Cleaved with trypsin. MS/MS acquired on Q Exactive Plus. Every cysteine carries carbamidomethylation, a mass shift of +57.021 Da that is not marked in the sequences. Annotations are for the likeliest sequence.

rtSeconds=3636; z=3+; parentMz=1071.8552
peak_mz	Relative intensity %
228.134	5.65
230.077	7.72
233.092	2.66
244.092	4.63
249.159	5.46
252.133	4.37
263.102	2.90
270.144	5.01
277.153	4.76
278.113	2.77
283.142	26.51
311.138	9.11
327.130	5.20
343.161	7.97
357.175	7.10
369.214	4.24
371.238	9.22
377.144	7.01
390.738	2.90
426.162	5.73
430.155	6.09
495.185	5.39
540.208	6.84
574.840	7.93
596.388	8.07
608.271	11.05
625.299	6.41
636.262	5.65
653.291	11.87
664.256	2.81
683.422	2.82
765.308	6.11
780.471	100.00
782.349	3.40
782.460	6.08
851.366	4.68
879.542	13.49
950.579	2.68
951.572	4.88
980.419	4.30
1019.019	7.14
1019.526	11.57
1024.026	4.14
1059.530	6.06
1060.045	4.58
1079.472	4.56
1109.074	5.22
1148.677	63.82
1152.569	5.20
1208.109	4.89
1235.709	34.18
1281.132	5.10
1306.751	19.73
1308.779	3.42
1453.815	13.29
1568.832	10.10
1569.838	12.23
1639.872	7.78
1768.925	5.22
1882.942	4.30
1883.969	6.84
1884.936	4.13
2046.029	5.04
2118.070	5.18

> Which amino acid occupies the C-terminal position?
Arginine (R).

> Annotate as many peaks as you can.
371.238 y3 +PVR; 596.388 y5 +PK; 683.422 y6 +S; 780.471 y7 +P; 390.738 y7++; 879.542 y8 +V; 950.579 y9 +A; 1148.677 y11 +PT; 574.840 y11++; 1235.709 y12 +S; 1306.751 y13 +A; 1453.815 y14 +F; 1568.832 y15 +D; 1639.872 y16 +A; 1768.925 y17 +E; 1883.969 y18 +N(+0.98); 1024.026 y19++ +Y; 2118.070 y20 +A; 1059.530 y20++; 1109.074 y21++ +V; 1152.569 y22++ +S; 1281.132 y24++ +EQ; 311.138 b2 +YF; 426.162 b3 +D; 540.208 b4 +N; 653.291 b5 +L; 782.349 b6 +E; 1208.109 y23-NH3++; 636.262 b5-NH3; 765.308 b6-NH3; 1079.472 b9-NH3; 283.142 a2; 625.299 a5; 228.134 int. NL; 230.077 int. DN; 252.133 int. PTA-H2O; 263.102 int. FD; 270.144 int. PTA; 343.161 int. DNL; 357.175 int. NLE; 369.214 int. PTAV; 377.144 int. FDN; 1569.838 y15 isotope

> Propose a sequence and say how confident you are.
YFDNLEQSVAYN(+0.98)EADFASPTAVPSPKPVR - 95%

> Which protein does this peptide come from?
2-oxoglutarate dehydrogenase, mitochondrial (PTTT1_LOCUS17809, A0A8J9X2L8), residues 93 to 121.

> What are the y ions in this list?
y3, y5, y6, y7, y8, y9, y11, y12, y13, y14, y15, y16, y17, y18, y19, y20, y21, y22 and y24.

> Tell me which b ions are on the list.
b2, b3, b4, b5 and b6.

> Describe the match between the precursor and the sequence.
Calc. m/z 1071.8507, error +4.2 ppm.